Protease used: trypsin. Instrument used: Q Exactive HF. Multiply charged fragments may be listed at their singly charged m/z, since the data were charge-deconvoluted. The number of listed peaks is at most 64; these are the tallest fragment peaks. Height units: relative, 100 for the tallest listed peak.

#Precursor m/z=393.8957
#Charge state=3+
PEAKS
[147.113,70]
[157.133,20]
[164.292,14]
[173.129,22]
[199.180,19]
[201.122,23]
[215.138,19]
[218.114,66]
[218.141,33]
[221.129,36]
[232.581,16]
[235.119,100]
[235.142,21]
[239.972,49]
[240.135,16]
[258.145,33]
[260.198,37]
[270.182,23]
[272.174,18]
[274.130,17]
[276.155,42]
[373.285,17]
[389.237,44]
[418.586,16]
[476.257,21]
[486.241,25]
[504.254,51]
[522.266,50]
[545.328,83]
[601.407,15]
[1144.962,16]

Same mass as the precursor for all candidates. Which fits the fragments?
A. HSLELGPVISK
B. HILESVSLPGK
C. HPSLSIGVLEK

The answer is C, HPSLSIGVLEK. b and y ions matched: 2 for A, 1 for B and 6 for C.

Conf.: 0.99
Labelled peaks: y1 147.113; internal SL-28 173.129; internal SL 201.122; b2 235.119; y2-18 258.145; internal IGV 270.182; y2 276.155; y3 389.237; b5-18 504.254; b5 522.266; y5 545.328